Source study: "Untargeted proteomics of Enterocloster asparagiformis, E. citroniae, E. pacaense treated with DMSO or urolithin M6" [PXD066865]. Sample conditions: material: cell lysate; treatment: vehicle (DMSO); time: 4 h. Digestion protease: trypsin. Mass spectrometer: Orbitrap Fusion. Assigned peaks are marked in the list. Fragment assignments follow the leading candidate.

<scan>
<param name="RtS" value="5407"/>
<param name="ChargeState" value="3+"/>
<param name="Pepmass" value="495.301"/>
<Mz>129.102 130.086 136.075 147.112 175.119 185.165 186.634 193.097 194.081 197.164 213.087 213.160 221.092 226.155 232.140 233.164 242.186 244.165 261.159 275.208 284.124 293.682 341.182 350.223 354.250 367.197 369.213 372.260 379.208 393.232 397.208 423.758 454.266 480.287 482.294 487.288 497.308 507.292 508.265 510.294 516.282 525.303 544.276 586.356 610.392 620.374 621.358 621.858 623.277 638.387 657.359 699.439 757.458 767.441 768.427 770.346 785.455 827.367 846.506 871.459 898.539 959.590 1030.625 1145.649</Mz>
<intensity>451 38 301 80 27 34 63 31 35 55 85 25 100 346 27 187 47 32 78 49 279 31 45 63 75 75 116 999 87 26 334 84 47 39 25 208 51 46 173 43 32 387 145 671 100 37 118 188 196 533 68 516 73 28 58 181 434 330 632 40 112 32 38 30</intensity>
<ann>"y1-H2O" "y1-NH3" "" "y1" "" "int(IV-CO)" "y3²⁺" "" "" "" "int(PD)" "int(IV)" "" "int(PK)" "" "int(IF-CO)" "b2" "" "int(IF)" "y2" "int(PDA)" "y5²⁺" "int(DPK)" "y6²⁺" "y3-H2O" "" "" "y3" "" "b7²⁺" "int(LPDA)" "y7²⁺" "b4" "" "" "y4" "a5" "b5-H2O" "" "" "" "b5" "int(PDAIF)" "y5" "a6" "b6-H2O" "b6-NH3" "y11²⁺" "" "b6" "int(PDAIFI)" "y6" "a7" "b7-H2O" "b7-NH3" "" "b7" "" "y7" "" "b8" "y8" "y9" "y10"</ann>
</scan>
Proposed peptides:
1. KLPDAIFIVDPKK, 0.99
Mods: none; Theoretical neutral mass: 1482.8810 Da; Cleavages seen: 11 of 12; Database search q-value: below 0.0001; Protein match: Small ribosomal subunit protein uS2 (rpsB, A0A3E2VI30); Neutral mass: 1482.881 Da; Residues the ladder does not order: K1-L2
Probably co-isolated: YGFDEFGR/2 at m/z 495.72, with y1 175.119, b2 221.092, y2 232.140, y3 379.208, y5 623.277, y6 770.346, y7 827.367